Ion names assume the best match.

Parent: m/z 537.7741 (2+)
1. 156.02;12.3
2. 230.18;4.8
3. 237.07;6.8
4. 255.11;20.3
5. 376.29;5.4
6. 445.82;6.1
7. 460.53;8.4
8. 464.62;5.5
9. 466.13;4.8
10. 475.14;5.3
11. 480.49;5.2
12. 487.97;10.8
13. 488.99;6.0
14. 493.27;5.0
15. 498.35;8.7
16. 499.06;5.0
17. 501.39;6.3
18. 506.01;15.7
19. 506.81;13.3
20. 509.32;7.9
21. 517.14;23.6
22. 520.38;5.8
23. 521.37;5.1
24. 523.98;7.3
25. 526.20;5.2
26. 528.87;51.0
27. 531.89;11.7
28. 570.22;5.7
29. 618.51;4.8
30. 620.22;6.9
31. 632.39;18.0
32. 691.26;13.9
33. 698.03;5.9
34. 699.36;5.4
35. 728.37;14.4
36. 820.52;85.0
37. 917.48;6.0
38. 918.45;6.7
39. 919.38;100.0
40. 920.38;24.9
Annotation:
y1 +H	156.02
y2 +V	255.11
b2 +[TMT6plex]-EF	506.01
b3 +N	620.22
b4 +A	691.26
b5 +E	820.52
b6 +V	919.38
y2-H2O	237.07
prec-H2O 2+	528.87
b6 13C	920.38
Potential peptides:
1) [TMT6plex]-EFNAEVH: 98%
PTMs: a TMT 6/10/11-plex tag on the N-terminus
Precursor mass error: -0.8 ppm
Backbone bonds with an ion: 5 of 6
From protein: Large ribosomal subunit protein uL18 (Rpl5, P47962)
Protein positions: 189-195
Protein's organism: Mus musculus
Measured neutral mass: 1073.534 Da
Termini: one end was not made by the enzyme

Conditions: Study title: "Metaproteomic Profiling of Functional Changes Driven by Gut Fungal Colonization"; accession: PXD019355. The origin of the sample is Mus musculus. Experimental condition: material: jejunal tissue. Proteolysis: trypsin. Fragment spectra were generated by CID and measured on Orbitrap Fusion Lumos. Fragments were measured at unit resolution, so match them within 0.5 m/z.